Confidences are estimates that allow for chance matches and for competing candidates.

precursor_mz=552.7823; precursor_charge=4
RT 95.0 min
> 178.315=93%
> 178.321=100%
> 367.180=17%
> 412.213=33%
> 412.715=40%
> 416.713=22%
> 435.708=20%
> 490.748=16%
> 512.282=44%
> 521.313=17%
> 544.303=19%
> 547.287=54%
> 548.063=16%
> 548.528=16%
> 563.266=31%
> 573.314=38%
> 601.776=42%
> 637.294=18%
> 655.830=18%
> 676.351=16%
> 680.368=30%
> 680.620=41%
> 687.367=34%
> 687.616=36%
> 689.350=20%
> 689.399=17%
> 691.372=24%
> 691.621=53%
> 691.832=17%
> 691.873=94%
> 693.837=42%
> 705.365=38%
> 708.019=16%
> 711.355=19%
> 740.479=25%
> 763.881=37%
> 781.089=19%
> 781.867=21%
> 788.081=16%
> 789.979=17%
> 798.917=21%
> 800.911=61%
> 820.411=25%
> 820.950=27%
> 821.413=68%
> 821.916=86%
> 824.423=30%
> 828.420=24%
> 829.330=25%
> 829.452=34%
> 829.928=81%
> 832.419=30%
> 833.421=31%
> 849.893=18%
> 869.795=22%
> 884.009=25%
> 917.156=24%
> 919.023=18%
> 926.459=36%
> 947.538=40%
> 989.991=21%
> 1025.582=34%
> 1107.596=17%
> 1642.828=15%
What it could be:
* AAAQHSQMLTSMWTHIPGLK (0.90)
Formula: C97H154N28O27S2
Calculated mass: 2207.0980 Da
Intensity explained: 9%
Cleavages seen: 5 of 19
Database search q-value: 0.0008
Measured neutral mass: 2207.100 Da
Residues the ladder does not order: Q4-S6, M8-H15, I16-K20
Assigned peaks: 548.528: prec-NH3++++, 689.350: y(18)+++, 711.355: c(7), 821.916: y(14)++, 849.893: c(15)++, 989.991: z(17)++, 1642.828: y(14)

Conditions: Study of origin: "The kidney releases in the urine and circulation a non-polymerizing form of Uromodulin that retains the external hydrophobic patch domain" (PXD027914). Sample conditions: organism: Homo sapiens; method: Orbitrap Fusion Lumos, trypsin digest, EThcD. Digestion: trypsin. Fragmented using EThcD.